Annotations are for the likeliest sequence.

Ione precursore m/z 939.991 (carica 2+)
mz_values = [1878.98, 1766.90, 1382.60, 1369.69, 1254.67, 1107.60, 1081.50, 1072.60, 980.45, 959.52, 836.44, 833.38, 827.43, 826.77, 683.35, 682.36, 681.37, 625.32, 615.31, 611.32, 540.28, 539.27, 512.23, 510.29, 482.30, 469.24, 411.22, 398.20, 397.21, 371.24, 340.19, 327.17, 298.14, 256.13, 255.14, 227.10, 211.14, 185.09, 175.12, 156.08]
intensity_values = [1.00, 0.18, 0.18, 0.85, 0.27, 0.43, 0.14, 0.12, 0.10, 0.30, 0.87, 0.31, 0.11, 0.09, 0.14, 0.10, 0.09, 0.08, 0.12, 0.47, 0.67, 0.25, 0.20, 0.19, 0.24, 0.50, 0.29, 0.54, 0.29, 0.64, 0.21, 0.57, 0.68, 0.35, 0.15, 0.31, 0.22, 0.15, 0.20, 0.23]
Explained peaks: 156.08 [y_1 +H]; 255.14 [y_2 +V]; 539.27 [y_4 +HF]; 836.44 [y_7 +PSL]; 1107.60 [y_10 +GTL]; 1254.67 [y_11 +F]; 1369.69 [y_12 +D]; 211.14 [b_2 +LP]; 340.19 [b_3 +E]; 411.22 [b_4 +A]; 510.29 [b_5 +V]; 625.32 [b_6 +D]; 482.30 [a_5]; 1878.98 [precursor]; 298.14 [int PEA]; 397.21 [int PEAV]; 512.23 [int PEAVD]; 681.37 [int PSLHFV]
Match: LPEAVDFGTLPSLHFVH, very high, 99%
Elemental formula: C89H131N21O24
Calculated mass: 1877.9676 Da
Bond coverage: 10 of 16
From protein: G-rich sequence factor 1 (Grsf1, Q8C5Q4)
Protein's organism: Mus musculus
Order not fixed by the main ion series: L1-P2, G8-L10, P11-L13, H14-F15

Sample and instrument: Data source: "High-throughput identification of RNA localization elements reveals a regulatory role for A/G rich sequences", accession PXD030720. The sample analysed here came from Mus musculus. Experimental condition: material: RNA pull-down eluate from differentiated neuronal cell lysate; extract: desthiobiotinylated RNA affinity purification. Protein digestion was performed with trypsin. Which instrument? Q Exactive HF. Processing: isotope clusters collapsed and converted to charge 1; other peaks left as measured.